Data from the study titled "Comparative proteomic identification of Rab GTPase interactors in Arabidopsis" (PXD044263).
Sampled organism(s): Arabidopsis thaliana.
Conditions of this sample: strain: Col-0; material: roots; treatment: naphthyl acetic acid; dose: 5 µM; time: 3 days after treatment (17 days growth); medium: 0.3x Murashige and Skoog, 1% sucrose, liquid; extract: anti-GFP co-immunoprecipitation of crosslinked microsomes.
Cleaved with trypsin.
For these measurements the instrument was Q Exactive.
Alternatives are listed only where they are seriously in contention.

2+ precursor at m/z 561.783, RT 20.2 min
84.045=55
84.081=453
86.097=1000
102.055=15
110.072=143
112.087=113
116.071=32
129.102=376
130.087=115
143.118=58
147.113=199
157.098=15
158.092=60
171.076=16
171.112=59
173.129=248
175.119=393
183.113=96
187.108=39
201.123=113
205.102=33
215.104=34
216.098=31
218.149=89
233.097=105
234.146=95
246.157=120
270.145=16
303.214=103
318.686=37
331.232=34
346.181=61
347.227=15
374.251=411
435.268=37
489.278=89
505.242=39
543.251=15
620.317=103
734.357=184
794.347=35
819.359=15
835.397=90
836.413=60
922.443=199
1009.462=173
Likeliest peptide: LSSTNMDARK (99%)
Formula: C44H79N15O17S
Bond coverage: 9 of 9
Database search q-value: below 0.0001
Organism: Arabidopsis thaliana
Precursor neutral mass: 1121.551 Da
Residues the ladder does not order: none
Peak identities: 147.113 [y1] | 303.214 [y2] | 374.251 [y3] | 489.278 [y4] | 620.317 [y5] | 734.357 [y6] | 835.397 [y7] | 922.443 [y8] | 1009.462 [y9] | 505.242 [y9++] | 201.123 [b2] | 129.102 [y1-H2O] | 130.087 [y1-NH3] | 183.113 [b2-H2O] | 270.145 [b3-H2O] | 173.129 [a2] | 216.098 [internal-TN] | 84.081 [imm(K-NH3)] | 86.097 [imm(L/I)] | 112.087 [imm(R-NH3)]